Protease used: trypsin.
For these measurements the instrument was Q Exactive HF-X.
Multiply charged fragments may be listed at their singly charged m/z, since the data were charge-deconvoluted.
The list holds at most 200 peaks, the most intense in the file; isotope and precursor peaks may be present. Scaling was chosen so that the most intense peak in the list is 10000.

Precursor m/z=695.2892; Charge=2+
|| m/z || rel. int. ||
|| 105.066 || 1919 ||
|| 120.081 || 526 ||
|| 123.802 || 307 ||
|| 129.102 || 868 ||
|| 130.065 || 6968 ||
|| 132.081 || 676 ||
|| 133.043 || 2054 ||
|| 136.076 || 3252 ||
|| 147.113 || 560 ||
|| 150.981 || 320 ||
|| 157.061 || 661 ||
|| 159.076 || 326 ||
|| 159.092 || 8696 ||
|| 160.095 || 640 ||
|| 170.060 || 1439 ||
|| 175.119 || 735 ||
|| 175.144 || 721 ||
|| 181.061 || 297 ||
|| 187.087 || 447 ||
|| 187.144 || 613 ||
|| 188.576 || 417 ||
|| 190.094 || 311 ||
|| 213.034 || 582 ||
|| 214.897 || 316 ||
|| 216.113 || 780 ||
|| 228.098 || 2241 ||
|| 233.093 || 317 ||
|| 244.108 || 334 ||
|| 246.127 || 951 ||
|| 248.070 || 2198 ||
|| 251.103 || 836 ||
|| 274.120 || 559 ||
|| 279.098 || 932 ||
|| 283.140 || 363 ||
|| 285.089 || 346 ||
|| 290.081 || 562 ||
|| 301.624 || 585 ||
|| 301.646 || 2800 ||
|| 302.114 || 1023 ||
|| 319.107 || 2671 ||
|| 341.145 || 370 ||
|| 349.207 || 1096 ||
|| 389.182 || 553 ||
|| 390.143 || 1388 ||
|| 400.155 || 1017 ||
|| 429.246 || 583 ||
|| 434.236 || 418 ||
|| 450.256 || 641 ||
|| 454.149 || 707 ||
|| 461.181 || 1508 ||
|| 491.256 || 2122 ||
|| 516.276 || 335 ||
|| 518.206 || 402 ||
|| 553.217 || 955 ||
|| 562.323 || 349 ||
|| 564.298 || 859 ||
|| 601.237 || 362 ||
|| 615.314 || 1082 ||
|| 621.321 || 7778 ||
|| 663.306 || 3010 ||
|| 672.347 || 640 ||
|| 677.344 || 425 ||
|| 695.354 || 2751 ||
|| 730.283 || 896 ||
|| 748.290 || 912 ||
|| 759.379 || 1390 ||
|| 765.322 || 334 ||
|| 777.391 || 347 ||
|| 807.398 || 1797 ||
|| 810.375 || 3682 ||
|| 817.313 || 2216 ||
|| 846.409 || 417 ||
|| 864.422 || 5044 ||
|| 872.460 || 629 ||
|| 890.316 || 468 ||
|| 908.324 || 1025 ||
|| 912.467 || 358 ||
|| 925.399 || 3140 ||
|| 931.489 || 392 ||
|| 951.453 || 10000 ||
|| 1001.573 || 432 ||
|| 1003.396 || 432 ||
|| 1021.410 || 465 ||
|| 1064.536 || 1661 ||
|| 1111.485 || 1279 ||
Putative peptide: YDWDFGDGATSR [confident]
Monoisotopic mass: 1388.5633 Da; Error: +0.4 ppm; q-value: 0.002; Peptide ends: one end was not made by the enzyme
Labelled peaks:
- 159.09: W immonium
- 810.38: y8
- 136.08: Y immonium
- 925.40: y9
- 663.31: y7
- 491.26: y5
- 1111.49: y10
- 279.10: b2
- 251.10: a2
- 175.12: y1
- 160.10: W immonium isotope
- 120.08: F immonium
- 434.24: y4